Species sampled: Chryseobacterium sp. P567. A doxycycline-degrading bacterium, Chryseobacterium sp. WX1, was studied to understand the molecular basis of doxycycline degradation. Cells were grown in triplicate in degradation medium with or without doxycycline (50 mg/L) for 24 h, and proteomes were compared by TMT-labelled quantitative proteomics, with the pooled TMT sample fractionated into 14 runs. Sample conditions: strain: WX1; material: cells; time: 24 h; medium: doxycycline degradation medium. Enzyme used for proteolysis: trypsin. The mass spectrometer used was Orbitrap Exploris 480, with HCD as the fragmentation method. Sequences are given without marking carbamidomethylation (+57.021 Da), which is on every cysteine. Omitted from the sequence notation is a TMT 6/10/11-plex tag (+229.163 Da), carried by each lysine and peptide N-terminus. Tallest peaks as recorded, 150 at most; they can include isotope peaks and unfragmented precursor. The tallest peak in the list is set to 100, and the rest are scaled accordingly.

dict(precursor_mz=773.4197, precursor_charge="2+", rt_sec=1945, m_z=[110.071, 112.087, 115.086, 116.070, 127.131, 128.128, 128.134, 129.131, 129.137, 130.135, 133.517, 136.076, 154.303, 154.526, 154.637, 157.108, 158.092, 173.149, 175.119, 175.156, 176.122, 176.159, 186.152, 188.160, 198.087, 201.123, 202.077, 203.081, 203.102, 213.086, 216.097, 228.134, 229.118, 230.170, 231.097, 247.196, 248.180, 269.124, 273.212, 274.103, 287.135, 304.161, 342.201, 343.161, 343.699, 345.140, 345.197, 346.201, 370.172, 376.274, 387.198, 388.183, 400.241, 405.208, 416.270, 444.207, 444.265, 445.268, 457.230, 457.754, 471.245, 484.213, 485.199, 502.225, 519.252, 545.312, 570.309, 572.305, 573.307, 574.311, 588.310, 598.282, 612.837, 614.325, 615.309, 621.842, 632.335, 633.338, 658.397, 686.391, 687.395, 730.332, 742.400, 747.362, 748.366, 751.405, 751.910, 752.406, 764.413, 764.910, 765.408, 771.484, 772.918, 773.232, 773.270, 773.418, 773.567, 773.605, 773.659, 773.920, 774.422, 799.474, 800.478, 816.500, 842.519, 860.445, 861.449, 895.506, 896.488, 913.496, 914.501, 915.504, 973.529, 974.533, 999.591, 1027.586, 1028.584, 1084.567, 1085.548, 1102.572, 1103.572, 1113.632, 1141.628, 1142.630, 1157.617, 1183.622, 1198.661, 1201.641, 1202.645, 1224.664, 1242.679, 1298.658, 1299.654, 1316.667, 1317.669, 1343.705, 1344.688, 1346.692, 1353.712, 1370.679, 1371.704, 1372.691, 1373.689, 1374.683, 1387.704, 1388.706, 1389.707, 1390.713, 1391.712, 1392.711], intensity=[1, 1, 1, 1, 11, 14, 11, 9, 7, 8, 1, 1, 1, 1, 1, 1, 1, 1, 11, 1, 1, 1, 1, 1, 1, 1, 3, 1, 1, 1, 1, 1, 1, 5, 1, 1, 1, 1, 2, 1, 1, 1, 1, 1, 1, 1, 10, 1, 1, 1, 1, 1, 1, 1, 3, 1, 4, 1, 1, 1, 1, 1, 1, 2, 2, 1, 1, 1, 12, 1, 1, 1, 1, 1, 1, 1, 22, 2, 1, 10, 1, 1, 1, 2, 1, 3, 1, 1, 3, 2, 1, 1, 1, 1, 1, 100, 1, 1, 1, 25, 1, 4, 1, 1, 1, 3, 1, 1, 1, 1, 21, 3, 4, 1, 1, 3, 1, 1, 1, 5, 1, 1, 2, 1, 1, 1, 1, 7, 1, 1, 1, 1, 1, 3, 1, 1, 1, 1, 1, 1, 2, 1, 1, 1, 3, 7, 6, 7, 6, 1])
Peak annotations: 175.119 = y1, 304.161 = y2, 405.208 = y3, 519.252 = y4, 632.335 = y5, 747.362 = y6, 860.445 = y7, 973.529 = y8, 1102.572 = y9, 1201.641 = y10, 345.197 = b1, 444.265 = b2, 573.307 = b3, 686.391 = b4, 799.474 = b5, 914.501 = b6, 1027.586 = b7, 1141.628 = b8, 1242.679 = b9, 157.108 = y1-H2O, 158.092 = y1-NH3, 287.135 = y2-NH3, 387.198 = y3-H2O, 388.183 = y3-NH3, 502.225 = y4-NH3, 614.325 = y5-H2O, 615.309 = y5-NH3, 730.332 = y6-NH3, 1084.567 = y9-H2O, 1085.548 = y9-NH3, 1183.622 = y10-H2O, 896.488 = b6-H2O, 1224.664 = b9-H2O, 1353.712 = b10-H2O, 416.270 = a2, 545.312 = a3, 658.397 = a4, 771.484 = a5, 999.591 = a7, 1113.632 = a8, 764.413 = prec-H2O++, 773.418 = prec++, 198.087 = int. NT-H2O, 201.123 = int. VE-CO, 203.102 = int. TE-CO, 213.086 = int. TE-H2O, 216.097 = int. NT, 228.134 = int. IN, 229.118 = int. VE, 231.097 = int. TE, 342.201 = int. VEI, 343.161 = int. DIN, 345.140 = int. NTE, 444.207 = int. DINT, 471.245 = int. EIID, 112.087 = imm. R-NH3, 230.170 = intact tag, 127.131 = tag reporter, 128.128 = tag reporter, 128.134 = tag reporter, 129.131 = tag reporter, 129.137 = tag reporter, 130.135 = tag reporter, 176.122 = y1 13C, 346.201 = b1 13C, 445.268 = b2 13C, 574.311 = b3 13C, 633.338 = y5 13C, 687.395 = b4 13C, 748.366 = y6 13C, 764.910 = prec-H2O++ 13C, 765.408 = prec-H2O++ 13C2, 800.478 = b5 13C, 861.449 = y7 13C, 915.504 = b6 13C, 974.533 = y8 13C, 1028.584 = b7 13C, 1103.572 = y9 13C, 1142.630 = b8 13C, 1202.645 = y10 13C
Putative peptide: DVEIIDINTER, confident
Formula: C63[13C]4H113N16[15N]O24
Calculated mass: 1544.8249 Da
Precursor mass error: -0.0 ppm
Intensity explained: 79%
Residues whose order the peaks leave open: none